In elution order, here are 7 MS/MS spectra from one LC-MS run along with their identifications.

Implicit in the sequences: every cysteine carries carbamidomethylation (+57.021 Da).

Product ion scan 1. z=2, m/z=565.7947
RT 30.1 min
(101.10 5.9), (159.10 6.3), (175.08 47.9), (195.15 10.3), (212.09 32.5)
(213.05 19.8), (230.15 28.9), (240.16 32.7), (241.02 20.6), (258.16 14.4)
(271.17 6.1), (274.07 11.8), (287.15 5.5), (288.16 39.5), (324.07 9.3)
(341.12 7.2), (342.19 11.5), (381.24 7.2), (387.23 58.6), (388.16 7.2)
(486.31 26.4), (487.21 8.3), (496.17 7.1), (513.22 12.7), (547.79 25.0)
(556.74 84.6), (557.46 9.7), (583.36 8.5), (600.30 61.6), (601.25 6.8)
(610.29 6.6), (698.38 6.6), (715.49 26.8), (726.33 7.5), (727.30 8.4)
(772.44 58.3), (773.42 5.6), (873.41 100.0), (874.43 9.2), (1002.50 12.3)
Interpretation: QETGDNVVIR (99%)
Fragment annotation: 175.08 [y1], 288.16 [y2], 387.23 [y3], 486.31 [y4], 600.30 [y5], 715.49 [y6], 772.44 [y7], 873.41 [y8], 1002.50 [y9], 258.16 [b2], 271.17 [y2-NH3], 583.36 [y5-NH3], 698.38 [y6-NH3], 240.16 [b2-H2O], 341.12 [b3-H2O], 342.19 [b3-NH3], 513.22 [b5-H2O], 726.33 [b7-H2O], 727.30 [b7-NH3], 101.10 [a1], 230.15 [a2], 556.74 [p-H2O++], 487.21 [y4 isotope], 601.25 [y5 isotope], 773.42 [y7 isotope], 874.43 [y8 isotope]

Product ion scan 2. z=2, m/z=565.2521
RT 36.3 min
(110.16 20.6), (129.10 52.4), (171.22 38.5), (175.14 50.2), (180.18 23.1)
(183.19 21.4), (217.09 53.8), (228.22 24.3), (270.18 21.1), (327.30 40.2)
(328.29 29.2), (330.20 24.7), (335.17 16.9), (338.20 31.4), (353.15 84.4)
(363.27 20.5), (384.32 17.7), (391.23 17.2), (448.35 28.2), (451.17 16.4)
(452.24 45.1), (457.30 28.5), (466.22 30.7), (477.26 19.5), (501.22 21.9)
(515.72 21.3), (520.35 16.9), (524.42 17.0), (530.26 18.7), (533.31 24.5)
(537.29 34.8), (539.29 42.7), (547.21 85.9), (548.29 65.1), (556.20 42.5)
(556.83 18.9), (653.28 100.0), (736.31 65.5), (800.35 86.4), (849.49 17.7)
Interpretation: TDIM(ox)NSYNR (99%)
Fragment annotation: 175.14 [y1], 452.24 [y3], 539.29 [y4], 270.18 [y4++], 653.28 [y5], 327.30 [y5++], 800.35 [y6], 457.30 [y7++], 217.09 [b2], 330.20 [b3], 477.26 [b4], 448.35 [y7-H2O++], 556.20 [p-H2O++]

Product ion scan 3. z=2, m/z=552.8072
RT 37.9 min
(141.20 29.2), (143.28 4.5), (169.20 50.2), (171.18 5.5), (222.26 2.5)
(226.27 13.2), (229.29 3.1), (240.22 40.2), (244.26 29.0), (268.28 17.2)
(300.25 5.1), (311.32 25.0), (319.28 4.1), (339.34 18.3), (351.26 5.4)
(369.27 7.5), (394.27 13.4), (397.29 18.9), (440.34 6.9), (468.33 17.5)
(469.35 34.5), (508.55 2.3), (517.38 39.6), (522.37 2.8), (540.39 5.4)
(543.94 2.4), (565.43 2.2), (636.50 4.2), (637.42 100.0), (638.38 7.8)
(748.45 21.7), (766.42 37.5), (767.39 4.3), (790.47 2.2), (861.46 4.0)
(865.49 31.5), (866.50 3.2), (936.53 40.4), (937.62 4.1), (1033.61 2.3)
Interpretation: APAVEPAPQPK (99%)
Fragment annotation: 244.26 [y2], 469.35 [y4], 540.39 [y5], 637.42 [y6], 319.28 [y6++], 766.42 [y7], 865.49 [y8], 936.53 [y9], 1033.61 [y10], 517.38 [y10++], 169.20 [b2], 240.22 [b3], 339.34 [b4], 468.33 [b5], 565.43 [b6], 636.50 [b7], 861.46 [b9], 226.27 [y2-H2O], 522.37 [y5-H2O], 748.45 [y7-H2O], 222.26 [b3-H2O], 141.20 [a2], 311.32 [a4], 440.34 [a5], 543.94 [p-H2O++], 638.38 [y6 isotope], 767.39 [y7 isotope], 866.50 [y8 isotope], 937.62 [y9 isotope]

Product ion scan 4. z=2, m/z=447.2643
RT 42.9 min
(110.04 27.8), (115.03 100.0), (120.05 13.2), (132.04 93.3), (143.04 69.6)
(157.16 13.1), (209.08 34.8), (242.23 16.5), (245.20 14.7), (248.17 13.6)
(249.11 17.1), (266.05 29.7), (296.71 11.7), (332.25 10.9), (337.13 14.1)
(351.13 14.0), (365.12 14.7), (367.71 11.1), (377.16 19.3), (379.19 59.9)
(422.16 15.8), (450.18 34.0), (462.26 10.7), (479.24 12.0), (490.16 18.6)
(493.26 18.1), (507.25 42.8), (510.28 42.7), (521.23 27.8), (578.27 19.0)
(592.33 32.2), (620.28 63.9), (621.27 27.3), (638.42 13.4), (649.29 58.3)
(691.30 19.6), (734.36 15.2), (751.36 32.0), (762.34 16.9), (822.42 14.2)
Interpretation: AALQHAGLL (99%)
Fragment annotation: 132.04 [y1], 245.20 [y2], 510.28 [y5], 638.42 [y6], 751.36 [y7], 822.42 [y8], 143.04 [b2], 521.23 [b5], 592.33 [b6], 296.71 [b6++], 649.29 [b7], 762.34 [b8], 115.03 [a2], 493.26 [a5], 734.36 [y7-NH3 or a8], 110.04 [imm H]

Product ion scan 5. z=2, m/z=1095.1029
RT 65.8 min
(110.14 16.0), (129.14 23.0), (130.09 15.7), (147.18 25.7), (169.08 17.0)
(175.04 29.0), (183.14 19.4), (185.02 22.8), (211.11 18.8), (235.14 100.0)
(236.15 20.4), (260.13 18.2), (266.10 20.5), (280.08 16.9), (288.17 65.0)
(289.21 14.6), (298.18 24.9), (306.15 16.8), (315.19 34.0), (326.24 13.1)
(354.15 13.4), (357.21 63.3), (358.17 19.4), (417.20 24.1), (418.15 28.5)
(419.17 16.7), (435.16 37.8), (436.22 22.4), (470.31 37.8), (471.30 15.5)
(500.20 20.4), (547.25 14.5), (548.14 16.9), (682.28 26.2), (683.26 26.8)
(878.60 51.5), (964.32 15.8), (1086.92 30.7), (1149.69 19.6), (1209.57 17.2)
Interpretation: HPAEPPAPALPAASVTPDLPLK (90%)
Fragment annotation: 147.18 [y1], 260.13 [y2], 357.21 [y3], 470.31 [y4], 235.14 [b2], 306.15 [b3], 435.16 [b4], 1149.69 [b12], 129.14 [y1-H2O], 547.25 [y11-H2O++], 288.17 [b3-H2O], 417.20 [b4-H2O], 418.15 [b4-NH3], 682.28 [b7-H2O], 683.26 [b7-NH3], 1086.92 [p-NH3++], 358.17 [y3 isotope], 471.30 [y4 isotope]

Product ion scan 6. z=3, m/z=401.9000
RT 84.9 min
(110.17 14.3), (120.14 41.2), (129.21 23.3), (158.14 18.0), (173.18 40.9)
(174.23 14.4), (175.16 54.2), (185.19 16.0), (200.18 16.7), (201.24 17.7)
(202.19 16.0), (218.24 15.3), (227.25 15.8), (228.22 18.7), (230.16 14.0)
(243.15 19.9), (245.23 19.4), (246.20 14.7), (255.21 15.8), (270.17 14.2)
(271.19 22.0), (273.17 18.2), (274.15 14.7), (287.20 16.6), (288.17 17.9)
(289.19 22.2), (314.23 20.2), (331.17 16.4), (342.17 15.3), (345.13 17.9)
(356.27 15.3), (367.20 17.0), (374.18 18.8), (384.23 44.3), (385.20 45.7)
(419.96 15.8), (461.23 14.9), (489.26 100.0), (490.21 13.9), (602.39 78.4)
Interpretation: GGGVAFLLSNLR (99%)
Fragment annotation: 175.16 [y1], 288.17 [y2], 271.19 [b4], 342.17 [b5], 158.14 [y1-NH3], 270.17 [y2-H2O], 384.23 [y3-H2O], 385.20 [y3-NH3], 243.15 [a4], 314.23 [a5], 245.23 [b6++ or y4++], 489.26 [y4 or b6], 602.39 [y5 or b7], 120.14 [imm F]

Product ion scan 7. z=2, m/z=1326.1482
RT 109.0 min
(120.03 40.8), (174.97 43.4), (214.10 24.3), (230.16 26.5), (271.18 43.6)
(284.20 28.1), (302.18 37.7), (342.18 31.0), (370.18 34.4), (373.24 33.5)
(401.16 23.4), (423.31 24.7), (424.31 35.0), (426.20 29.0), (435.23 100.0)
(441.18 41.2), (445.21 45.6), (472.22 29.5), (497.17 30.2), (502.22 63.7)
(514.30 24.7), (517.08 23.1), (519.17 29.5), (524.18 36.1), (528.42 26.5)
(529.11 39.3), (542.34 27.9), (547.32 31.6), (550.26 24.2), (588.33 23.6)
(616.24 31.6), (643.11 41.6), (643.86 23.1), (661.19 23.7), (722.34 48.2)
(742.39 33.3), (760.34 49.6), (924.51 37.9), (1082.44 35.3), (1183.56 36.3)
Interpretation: FATAGVNVPDSVFYTSAMATADFLR (90%)
Fragment annotation: 174.97 [y1], 435.23 [y3], 550.26 [y4], 722.34 [y6], 924.51 [y8], 1082.44 [y10], 1183.56 [y11], 547.32 [b6], 661.19 [b7], 760.34 [b8], 271.18 [y2-NH3], 302.18 [b3-H2O], 373.24 [b4-H2O], 742.39 [b8-H2O], 519.17 [a6]

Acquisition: Sample source (organism): Salmonella phage SPN3US. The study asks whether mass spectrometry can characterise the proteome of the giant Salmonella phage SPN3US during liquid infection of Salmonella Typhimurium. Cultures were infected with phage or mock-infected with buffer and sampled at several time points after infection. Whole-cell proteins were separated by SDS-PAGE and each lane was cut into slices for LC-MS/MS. Digestion enzyme: trypsin. What were the spectra measured on? Orbitrap Fusion Lumos. Fragment masses are of low resolution, good to about 0.5 m/z.